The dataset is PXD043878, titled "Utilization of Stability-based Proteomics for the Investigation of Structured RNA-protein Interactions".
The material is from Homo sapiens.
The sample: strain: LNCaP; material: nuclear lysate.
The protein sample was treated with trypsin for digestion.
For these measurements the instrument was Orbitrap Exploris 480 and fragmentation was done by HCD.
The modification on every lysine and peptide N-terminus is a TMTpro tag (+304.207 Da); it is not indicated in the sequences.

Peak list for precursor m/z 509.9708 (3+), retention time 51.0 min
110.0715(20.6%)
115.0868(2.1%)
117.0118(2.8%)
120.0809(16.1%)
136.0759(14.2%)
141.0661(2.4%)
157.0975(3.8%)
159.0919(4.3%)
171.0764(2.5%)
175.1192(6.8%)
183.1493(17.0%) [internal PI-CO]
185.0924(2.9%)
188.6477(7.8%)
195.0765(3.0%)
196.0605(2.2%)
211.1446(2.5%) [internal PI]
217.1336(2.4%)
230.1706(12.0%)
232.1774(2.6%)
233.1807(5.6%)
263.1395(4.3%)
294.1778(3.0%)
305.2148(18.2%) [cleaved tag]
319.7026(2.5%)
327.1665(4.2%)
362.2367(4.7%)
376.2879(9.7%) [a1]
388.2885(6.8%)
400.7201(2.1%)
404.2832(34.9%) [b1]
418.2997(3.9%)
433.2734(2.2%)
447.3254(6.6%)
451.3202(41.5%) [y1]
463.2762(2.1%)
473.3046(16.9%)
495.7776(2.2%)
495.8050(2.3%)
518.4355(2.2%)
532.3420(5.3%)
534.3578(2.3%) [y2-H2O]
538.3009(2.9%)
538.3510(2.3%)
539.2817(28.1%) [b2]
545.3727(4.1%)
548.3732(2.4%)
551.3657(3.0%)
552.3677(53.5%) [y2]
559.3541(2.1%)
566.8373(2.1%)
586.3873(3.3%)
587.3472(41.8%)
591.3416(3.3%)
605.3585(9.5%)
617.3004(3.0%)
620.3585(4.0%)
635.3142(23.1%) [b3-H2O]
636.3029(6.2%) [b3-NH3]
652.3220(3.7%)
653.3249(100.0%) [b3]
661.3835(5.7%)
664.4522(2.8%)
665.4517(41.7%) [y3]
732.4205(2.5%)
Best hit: VC[+31.9898]NPIITK, very likely
Mods: dioxidation on C2
Chemical formula: C55[13C]14H120N12[15N]4O19S
Theoretical neutral mass: 1526.8987 Da
Precursor mass error: -5.3 ppm
Intensity explained: 57%
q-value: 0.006
Taxon: Homo sapiens